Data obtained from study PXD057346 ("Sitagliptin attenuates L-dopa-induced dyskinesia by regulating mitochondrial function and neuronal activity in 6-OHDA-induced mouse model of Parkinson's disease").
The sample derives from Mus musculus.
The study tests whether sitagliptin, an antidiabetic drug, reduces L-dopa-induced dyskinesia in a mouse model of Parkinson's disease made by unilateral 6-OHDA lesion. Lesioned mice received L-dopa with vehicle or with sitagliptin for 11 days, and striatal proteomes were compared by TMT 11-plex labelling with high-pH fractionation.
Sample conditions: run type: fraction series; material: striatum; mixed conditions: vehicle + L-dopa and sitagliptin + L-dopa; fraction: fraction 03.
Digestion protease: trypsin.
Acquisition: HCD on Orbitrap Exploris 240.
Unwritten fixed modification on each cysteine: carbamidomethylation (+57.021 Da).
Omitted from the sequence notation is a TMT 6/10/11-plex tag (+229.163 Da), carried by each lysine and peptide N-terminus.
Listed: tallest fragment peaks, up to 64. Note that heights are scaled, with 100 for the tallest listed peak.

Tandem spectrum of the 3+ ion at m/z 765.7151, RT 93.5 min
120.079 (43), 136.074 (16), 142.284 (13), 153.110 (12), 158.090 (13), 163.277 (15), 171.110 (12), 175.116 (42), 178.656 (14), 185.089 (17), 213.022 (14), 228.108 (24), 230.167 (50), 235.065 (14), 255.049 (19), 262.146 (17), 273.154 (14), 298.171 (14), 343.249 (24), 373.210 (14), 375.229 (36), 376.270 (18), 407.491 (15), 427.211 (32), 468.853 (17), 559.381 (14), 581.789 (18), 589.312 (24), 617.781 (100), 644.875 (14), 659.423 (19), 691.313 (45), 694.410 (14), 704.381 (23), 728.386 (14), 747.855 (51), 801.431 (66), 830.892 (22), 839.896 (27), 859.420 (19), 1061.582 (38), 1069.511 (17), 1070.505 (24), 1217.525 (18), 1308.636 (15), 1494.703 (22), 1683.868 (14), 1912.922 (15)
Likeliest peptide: IMDRMENDFLPSLELSR
Confidence: 0.99
PTMs: only the fixed ones
Formula: C96[13C]4H164N25[15N]O31S2
Calculated monoisotopic mass: 2294.1602 Da
Matched intensity: 67%
Backbone bonds with an ion: 11 of 16
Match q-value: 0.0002
Source protein: Inositol polyphosphate 5-phosphatase OCRL (Ocrl, Q6NVF0)
Location: 552-568
Measured neutral mass: 2294.123 Da
Order not shown by the fragments: M2-D3, M5-D8, L13-E14
Fragment assignments: imm. F 120.079, y(1)-NH3 158.090, y(1) 175.116, internal PS 185.089, tag ion 230.167, y(2) 262.146, internal LPS 298.171, b(1) 343.249, b(4)²⁺ 373.210, y(3) 375.229, internal PSLE 427.211, b(3) 589.312, b(8)²⁺ 617.781, b(9)²⁺ 691.313, y(6) 704.381, b(4)-NH3 728.386, b(10)²⁺ 747.855, y(7) 801.431, b(12)-H2O²⁺ 830.892, b(12)²⁺ 839.896, b(5)-NH3 859.420, y(9) 1061.582, b(8)-NH3 1217.525, b(10) 1494.703